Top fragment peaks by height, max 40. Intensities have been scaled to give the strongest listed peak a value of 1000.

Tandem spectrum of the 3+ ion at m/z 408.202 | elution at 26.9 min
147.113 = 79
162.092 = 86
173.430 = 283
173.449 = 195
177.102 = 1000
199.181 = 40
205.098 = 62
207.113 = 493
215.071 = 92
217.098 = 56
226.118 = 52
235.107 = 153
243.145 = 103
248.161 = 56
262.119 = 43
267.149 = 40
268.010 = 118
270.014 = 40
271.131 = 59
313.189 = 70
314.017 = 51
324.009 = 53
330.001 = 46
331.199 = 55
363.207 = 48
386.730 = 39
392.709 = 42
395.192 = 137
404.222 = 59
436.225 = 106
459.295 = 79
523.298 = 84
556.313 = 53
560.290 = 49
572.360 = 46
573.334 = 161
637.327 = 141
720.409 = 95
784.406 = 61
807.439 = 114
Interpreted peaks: y1 +K at 147.11; y2 +T at 248.16; y3 +M(ox) at 395.19; y4 +K at 523.30; y5 +N at 637.33; y6 +F at 784.41; y6 2+ at 392.71; y7 2+ +S at 436.23; b2 +GF at 205.10; y3-CH4SO at 331.20; y4-CH4SO at 459.30; y5-CH4SO at 573.33; y6-CH4SO at 720.41; y7-CH4SO at 807.44; y7-CH4SO 2+ at 404.22; a2 at 177.10
Interpretation: GFFSFNKM(ox)TK
Conf.: high
Mods: oxidation on M8
Cleavages seen: 8 of 9
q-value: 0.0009

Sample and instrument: The analysed material came from Clostridioides difficile 630. Experimental condition: strain: 630; material: cell lysate; extract: RNA-bait pull-down eluate (streptavidin beads). For digestion, trypsin was used. Peptides were fragmented with HCD and the spectra were recorded on Orbitrap Fusion.